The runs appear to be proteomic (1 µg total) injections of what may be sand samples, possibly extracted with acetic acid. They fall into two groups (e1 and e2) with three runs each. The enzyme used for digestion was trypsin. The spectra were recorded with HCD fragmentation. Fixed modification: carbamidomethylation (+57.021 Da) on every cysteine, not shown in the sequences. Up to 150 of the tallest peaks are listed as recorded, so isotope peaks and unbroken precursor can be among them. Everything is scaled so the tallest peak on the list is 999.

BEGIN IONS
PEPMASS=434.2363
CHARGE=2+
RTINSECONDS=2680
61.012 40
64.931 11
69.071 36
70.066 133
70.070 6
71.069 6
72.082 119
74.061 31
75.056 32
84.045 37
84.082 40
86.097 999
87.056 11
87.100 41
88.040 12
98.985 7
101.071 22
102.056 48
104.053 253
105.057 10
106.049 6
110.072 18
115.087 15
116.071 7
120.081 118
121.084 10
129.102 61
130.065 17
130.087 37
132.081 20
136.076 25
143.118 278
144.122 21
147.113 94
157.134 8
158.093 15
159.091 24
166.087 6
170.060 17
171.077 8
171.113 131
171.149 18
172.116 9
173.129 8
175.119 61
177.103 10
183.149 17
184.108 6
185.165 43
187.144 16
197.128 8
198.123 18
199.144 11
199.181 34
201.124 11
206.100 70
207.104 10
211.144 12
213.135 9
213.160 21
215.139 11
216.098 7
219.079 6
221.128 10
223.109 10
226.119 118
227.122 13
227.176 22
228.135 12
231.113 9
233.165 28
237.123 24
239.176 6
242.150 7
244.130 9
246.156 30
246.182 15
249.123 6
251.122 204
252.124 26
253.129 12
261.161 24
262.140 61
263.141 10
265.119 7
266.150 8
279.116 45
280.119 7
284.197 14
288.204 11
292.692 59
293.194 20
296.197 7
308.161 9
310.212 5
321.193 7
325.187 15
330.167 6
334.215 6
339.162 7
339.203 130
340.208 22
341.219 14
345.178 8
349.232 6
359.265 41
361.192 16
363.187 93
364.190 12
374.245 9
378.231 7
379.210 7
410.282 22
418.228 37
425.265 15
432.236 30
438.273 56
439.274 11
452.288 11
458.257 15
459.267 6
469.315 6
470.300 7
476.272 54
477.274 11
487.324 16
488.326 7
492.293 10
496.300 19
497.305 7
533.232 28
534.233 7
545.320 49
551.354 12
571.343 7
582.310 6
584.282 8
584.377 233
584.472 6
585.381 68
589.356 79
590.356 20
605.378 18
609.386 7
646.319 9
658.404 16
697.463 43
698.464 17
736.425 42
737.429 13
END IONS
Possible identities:
  MFLLTDK (highly likely, 90%)
Modified residues: none
Elemental formula: C40H66N8O11S
Precursor mass error: +1.0 ppm
Intensity explained: 47%
Cleavages seen: 6 of 6
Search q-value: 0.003
Neutral mass: 866.458 Da
Order not shown by the fragments: none
What each peak is: 74.061 = imm T | 84.082 = imm K-NH3 | 86.097 = imm L/I | 87.100 = imm L/I+i | 88.040 = imm D | 104.053 = imm M | 105.057 = imm M+i | 120.081 = imm F | 121.084 = imm F+i | 129.102 = y1-H2O | 130.087 = y1-NH3 | 147.113 = y1 | 187.144 = int LT-CO | 197.128 = int LT-H2O | 199.181 = int LL-CO | 215.139 = int LT | 227.176 = int LL | 233.165 = int FL-CO | 244.130 = y2-H2O | 251.122 = a2 | 252.124 = a2+i | 261.161 = int FL | 262.140 = y2 | 263.141 = y2+i | 279.116 = b2 | 280.119 = b2+i | 330.167 = int LTD | 345.178 = y3-H2O | 363.187 = y3 | 364.190 = y3+i | 374.245 = int FLL | 458.257 = y4-H2O | 476.272 = y4 | 477.274 = y4+i | 571.343 = y5-H2O | 589.356 = y5 | 590.356 = y5+i | 736.425 = y6 | 737.429 = y6+i